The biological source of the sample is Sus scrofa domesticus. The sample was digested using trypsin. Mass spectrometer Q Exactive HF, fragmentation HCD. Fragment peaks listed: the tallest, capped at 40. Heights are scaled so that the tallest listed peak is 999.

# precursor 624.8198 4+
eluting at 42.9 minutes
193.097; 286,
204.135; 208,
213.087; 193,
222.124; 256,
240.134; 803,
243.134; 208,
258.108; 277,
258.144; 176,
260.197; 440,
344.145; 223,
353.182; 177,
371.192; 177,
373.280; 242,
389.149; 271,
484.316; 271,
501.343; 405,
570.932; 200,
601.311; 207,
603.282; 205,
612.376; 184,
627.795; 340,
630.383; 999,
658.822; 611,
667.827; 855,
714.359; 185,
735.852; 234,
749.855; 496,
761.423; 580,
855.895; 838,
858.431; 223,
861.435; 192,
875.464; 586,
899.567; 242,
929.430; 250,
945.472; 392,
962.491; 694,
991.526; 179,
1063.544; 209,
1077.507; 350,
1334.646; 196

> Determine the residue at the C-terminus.
Residue: lysine (K).

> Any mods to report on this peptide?
No reportable modification.

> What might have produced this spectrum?
- EKSEFKLELDDVTSNMEQIIK, probability 0.99

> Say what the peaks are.
b2-H2O = 240.13 | int LE = 243.13 | int EQ = 258.11 | b2 = 258.14 | y2 = 260.20 | int LDD = 344.15 | int EQI-H2O = 353.18 | int EQI = 371.19 | y3 = 373.28 | int MEQ = 389.15 | y4-NH3 = 484.32 | y4 = 501.34 | b10-H2O^2+ = 601.31 | b5-H2O = 603.28 | y5-H2O = 612.38 | y5 = 630.38 | b11-H2O^2+ = 658.82 | b11^2+ = 667.83 | y6 = 761.42 | y7-NH3 = 858.43 | y7 = 875.46 | y8-NH3 = 945.47 | y8 = 962.49 | y9 = 1063.54 | b11 = 1334.65

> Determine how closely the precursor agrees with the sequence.
Since the calculated m/z is 624.8189, the error works out to +1.4 ppm.

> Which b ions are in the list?
b2 and b11.

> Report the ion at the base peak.
At m/z 630.383: y5, corresponding to the last 5 residues (EQIIK), charge 1+.